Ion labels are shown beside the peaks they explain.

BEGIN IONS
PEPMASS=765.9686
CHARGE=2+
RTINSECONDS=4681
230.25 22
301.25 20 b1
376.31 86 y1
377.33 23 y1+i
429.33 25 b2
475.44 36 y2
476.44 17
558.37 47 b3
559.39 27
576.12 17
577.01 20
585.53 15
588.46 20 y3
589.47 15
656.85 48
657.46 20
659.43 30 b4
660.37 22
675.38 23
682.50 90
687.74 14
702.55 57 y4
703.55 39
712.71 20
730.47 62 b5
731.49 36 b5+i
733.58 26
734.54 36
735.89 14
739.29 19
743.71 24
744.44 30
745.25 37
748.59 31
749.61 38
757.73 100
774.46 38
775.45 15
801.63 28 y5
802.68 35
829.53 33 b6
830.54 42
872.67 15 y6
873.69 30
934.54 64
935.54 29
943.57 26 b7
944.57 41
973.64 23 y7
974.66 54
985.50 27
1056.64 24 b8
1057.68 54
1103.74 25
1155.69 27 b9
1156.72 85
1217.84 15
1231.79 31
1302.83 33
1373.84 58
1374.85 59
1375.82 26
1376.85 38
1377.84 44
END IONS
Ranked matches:
1. [+229.1629]-AQETAVNLVK[+229.1629] [0.99]
Mods: a TMT 6/10/11-plex tag on the N-terminus and a TMT 6/10/11-plex tag on K10; Formula: C62[13C]8H121N15[15N]2O20; Backbone bonds with an ion: 9 of 9; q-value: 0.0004

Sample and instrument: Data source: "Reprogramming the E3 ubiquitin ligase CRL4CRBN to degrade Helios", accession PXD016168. The biological source of the sample is Homo sapiens. Experimental condition: run type: fraction series; strain: Jurkat; material: cells; health: T-cell acute lymphoblastic leukemia cell line; time: 4 hours; tmt channels: vehicle (DMSO) x3, ALV1 1 µM, ALV2 1 µM; fraction: 24. Proteins were cut into peptides with trypsin. How were the spectra acquired? On Orbitrap Fusion Lumos, using CID. MS2 resolution: low (0.5 m/z tolerance).